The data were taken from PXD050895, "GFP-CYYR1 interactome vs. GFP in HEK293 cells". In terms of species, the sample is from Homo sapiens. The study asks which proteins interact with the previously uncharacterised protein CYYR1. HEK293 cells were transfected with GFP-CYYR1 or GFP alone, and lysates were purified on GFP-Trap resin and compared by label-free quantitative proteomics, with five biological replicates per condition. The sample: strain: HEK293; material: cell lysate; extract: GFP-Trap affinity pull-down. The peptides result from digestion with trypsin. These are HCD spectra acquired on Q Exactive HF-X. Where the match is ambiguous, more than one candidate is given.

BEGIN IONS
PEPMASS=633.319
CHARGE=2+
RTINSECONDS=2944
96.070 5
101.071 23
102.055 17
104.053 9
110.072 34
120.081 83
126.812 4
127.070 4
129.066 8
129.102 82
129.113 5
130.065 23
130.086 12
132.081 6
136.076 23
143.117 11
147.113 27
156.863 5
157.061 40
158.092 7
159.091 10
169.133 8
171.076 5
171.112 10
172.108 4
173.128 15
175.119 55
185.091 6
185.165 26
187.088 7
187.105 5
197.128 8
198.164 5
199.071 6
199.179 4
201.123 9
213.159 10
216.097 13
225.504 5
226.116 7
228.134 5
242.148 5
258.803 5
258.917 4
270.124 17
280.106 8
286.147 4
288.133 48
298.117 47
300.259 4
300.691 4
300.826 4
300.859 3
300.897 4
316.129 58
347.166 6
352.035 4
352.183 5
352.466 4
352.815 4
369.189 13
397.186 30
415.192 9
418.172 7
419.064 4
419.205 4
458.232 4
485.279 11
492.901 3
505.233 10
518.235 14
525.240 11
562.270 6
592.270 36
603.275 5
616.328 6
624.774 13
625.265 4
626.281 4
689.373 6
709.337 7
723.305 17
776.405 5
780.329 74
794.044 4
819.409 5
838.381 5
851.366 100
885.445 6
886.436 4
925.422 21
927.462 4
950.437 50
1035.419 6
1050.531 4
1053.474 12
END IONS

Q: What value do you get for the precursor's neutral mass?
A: (m/z − 1.00728) × 2 = 1264.623 Da.

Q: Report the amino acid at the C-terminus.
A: Arginine (R).

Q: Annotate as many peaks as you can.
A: 175.119 y1, 562.270 y5, 709.337 y6, 838.381 y7, 925.422 y8, 1053.474 y9, 213.159 b2, 158.092 y1-NH3, 518.235 y9-H2O++, 185.165 a2, 101.071 imm(Q), 102.055 imm(E), 120.081 imm(F), 129.113 imm(R)

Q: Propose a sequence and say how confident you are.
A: VLQSEFCNAVR (confidence 99%)

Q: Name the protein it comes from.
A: Protein lin-7 homolog C (LIN7C, Q9NUP9), residues 41 to 51.

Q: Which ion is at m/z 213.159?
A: m/z 213.159 is due to b2, that is, the first 2 residues (VL), charge 1+.

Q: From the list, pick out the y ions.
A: y1, y5, y6, y7, y8 and y9.